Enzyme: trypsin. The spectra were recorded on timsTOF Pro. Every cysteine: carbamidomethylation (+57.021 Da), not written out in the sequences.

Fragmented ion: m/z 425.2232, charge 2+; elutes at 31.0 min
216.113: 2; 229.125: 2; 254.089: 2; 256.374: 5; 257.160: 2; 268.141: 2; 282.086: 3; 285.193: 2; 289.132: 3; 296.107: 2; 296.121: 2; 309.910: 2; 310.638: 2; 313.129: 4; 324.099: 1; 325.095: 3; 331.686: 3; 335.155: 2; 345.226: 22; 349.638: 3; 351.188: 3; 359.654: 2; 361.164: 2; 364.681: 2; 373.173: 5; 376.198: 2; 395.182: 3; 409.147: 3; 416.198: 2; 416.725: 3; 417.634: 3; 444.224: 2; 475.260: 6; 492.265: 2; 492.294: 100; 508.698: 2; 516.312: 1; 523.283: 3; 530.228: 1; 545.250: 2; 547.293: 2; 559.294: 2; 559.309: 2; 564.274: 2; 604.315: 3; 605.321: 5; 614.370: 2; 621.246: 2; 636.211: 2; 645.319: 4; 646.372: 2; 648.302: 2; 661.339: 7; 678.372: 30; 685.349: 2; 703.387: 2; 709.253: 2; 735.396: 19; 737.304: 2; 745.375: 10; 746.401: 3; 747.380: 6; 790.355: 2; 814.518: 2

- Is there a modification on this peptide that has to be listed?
  No, none.

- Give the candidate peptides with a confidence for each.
  1. NGWFVAR (probable)

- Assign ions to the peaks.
  345.226 -> y3 | 492.294 -> y4 | 678.372 -> y5 | 735.396 -> y6 | 475.260 -> y4-NH3 | 661.339 -> y5-NH3

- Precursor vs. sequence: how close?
  A theoretical m/z of 425.2219 puts the error at +3.0 ppm.

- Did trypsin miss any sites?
  There are none.

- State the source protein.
  3'(2'),5'-bisphosphate nucleotidase CysQ (cysQ, A0A0H3CCK9), residues 255 to 261.

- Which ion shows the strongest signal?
  mz=492.294; ion=y4; description=the last 4 residues (FVAR), charge 1+